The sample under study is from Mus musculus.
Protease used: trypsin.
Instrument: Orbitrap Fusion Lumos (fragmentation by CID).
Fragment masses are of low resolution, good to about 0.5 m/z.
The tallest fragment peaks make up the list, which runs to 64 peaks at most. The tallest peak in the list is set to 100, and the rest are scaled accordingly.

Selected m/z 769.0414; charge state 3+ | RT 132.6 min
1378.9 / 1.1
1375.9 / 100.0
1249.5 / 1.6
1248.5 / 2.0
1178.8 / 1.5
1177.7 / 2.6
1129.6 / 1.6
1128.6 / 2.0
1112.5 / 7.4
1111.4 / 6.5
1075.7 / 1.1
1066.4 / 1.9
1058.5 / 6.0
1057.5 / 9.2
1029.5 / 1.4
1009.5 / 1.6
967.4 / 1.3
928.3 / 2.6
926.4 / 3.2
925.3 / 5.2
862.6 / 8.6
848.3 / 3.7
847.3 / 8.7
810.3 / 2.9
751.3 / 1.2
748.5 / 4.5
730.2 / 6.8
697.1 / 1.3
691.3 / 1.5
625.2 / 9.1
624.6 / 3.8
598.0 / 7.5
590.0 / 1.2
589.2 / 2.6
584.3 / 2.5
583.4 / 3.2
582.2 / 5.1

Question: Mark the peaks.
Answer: 582.2 is y4, 810.3 is y6 +LD, 925.3 is y7 +D, 1111.4 is y8 +W, 1248.5 is y9 +H, 625.2 is y9++, 730.2 is y11++ +PI, 847.3 is b5, 1057.5 is b7 +PI, 598.0 is b8++ +H, 748.5 is b10++ +WD, 862.6 is b12++ +LD, 848.3 is b5 iso1, 1058.5 is b7 iso1, 1249.5 is y9 iso1

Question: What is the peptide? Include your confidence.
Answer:
- (tmt)-MNWGEPIHWDLDMYIR	firm

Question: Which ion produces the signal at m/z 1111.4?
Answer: Ion: y8. m/z: 1111.4. Corresponds to the last 8 residues (WDLDMYIR), charge 1+.

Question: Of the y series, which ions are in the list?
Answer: y4, y6, y7, y8, y9 and y11.

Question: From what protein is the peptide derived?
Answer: NADH dehydrogenase [ubiquinone] 1 beta subcomplex subunit 8, mitochondrial (Ndufb8, Q9D6J5), residues 99 to 114 (shared; other genes: 1).